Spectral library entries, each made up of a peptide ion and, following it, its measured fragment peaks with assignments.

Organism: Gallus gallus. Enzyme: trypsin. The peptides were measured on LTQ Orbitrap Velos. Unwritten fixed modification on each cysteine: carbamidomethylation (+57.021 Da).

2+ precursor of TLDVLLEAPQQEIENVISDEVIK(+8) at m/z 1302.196
120.081 [0.05], 126.055 [0.02], 129.103 [0.04], 136.076 [0.06], 138.055 [0.06], 159.091 [0.02], 168.066 [0.01], 175.120 [0.02], 185.165 [0.02] = VL-CO internal, 186.076 [0.02],
187.144 [0.01] = a2, 199.181 [0.02], 204.086 [0.06], 213.160 [0.02] = VL internal, 215.139 [0.02] = b2, 226.120 [0.01] = PQ internal, 226.179 [0.04], 274.093 [0.05], 328.187 [0.06] = LDV internal, 330.166 [0.11] = b3,
366.140 [0.01], 396.221 [0.07], 401.237 [0.03] = a4, 411.224 [0.05] = b4-H2O, 429.234 [0.10] = b4, 441.270 [0.02] = LDVL internal, 483.219 [0.02] = PQQE internal, 496.320 [0.01] = y4, 514.324 [0.01] = a5, 524.305 [0.12] = b5-H2O,
542.320 [0.13] = b5, 570.311 [0.02], 596.301 [0.01] = PQQEI internal, 637.390 [0.04] = b6-H2O, 653.350 [0.03], 655.400 [0.06] = b6, 698.382 [0.11] = y6, 724.384 [0.04], 725.370 [0.01], 742.395 [0.05],
766.428 [0.04] = b7-H2O, 784.436 [0.05] = b7, 811.456 [0.06] = y7, 837.465 [0.06] = b8-H2O, 855.474 [0.09] = b8, 910.477 [0.03] = y16^2, 938.458 [0.02], 1024.568 [0.04] = y9, 1153.609 [0.05] = y10, 1266.674 [0.03],
1365.636 [0.02], 1395.714 [0.03], 1523.767 [0.03], 1594.771 [0.01], 1730.871 [0.01] = y15-H2O, 1731.848 [0.03], 1747.882 [0.01], 1748.901 [0.09], 1748.916 [1.00] = y15, 1819.963 [0.16] = y16,
1916.011 [0.06], 1948.991 [0.09] = y17, 2062.014 [0.06], 2063.044 [0.05]
Assignment confidence: confident

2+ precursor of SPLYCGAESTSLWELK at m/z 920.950
101.071 [0.11], 102.056 [0.06] = E immonium, 110.072 [0.14], 115.087 [0.03], 120.081 [0.21], 128.107 [0.02], 129.103 [0.24] = y1-H2O, 130.086 [0.06] = y1-NH3, 133.043 [0.04] = C(cam) immonium, 136.076 [0.16] = Y immonium,
143.118 [0.03], 147.113 [0.11] = y1, 157.098 [0.14] = a2, 159.092 [0.05] = W immonium, 169.134 [0.04], 172.071 [0.09], 173.129 [0.12], 175.119 [0.11], 181.097 [0.03], 183.113 [0.04],
183.149 [0.06], 185.092 [0.20] = b2, 185.128 [0.05], 195.088 [0.06], 201.124 [0.10], 211.144 [0.06], 213.087 [0.02], 226.119 [0.03], 242.151 [0.02], 260.197 [0.06] = y2,
270.145 [0.05], 272.167 [0.02], 280.166 [0.06] = b3-H2O, 285.156 [0.17], 298.176 [0.29] = b3, 389.239 [0.04] = y3, 398.240 [0.10], 433.246 [0.10] = a4, 461.241 [0.10] = b4, 488.319 [0.04],
575.319 [0.07] = y4, 688.392 [0.04], 775.429 [0.03] = y6, 779.423 [0.04], 876.449 [0.02], 963.499 [0.09], 1071.512 [0.02], 1092.537 [0.12], 1143.617 [0.17], 1144.605 [0.09],
1163.580 [0.05] = y10, 1181.548 [0.17], 1220.615 [0.29] = y11, 1252.569 [0.15], 1331.698 [0.14], 1332.666 [0.05], 1380.647 [0.42] = y12, 1444.764 [0.14], 1543.711 [0.25] = y13, 1545.707 [0.02],
1656.783 [0.04] = y14, 1753.842 [0.03] = y15, 1820.922 [0.07], 1842.002 [1.00]
Assignment confidence: fairly confident